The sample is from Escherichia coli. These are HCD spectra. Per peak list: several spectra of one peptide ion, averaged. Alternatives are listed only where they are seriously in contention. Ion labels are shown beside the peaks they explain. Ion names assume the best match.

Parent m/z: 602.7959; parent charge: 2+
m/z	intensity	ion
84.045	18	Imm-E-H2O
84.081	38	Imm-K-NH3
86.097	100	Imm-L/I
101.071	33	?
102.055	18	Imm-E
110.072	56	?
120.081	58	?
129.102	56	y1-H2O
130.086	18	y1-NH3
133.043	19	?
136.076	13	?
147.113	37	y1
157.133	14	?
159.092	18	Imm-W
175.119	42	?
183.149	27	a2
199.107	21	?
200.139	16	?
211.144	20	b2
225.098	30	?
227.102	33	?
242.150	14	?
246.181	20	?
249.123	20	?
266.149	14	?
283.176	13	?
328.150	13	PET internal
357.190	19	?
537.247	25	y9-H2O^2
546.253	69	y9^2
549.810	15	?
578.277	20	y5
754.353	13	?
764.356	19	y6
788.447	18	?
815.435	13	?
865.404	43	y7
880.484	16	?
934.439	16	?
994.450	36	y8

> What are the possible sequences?
LPETWSTNEK
Conf.: very strong, 99%